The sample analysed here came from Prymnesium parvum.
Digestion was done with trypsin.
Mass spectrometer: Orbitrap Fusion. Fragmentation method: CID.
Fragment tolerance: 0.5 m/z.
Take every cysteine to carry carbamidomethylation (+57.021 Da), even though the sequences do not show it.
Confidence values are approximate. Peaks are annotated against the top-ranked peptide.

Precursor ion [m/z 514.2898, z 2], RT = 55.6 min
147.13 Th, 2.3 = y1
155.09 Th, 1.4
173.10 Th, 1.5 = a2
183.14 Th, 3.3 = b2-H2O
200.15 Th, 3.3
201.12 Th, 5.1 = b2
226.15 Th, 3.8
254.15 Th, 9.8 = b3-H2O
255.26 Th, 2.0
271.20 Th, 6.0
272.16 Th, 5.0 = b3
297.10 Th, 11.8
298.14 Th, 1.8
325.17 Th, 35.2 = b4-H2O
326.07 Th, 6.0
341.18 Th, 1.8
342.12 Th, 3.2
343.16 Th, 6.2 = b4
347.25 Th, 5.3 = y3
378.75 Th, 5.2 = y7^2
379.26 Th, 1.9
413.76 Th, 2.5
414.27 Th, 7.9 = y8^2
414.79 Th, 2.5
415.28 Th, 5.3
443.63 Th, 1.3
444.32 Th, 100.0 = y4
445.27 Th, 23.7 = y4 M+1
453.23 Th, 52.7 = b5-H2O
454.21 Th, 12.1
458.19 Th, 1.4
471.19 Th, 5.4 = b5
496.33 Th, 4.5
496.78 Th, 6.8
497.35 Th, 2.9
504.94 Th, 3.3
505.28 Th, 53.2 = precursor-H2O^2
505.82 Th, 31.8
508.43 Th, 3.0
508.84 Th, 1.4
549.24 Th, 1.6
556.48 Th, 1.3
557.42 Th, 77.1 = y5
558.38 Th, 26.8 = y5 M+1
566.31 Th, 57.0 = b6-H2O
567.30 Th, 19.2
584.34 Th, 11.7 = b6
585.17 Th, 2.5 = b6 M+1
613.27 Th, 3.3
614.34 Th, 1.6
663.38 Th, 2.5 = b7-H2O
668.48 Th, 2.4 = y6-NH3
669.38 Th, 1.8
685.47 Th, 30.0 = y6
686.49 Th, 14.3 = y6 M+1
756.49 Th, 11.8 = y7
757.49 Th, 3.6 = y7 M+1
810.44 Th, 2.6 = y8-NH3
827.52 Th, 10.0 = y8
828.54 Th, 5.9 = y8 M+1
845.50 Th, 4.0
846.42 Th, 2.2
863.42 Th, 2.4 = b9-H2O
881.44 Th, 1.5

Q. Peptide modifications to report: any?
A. No modification to report.

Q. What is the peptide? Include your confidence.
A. EAAAQLPSLK
Estimated probability: 0.99
Close rivals: none

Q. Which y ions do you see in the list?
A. y1, y3, y4, y5, y6, y7 and y8.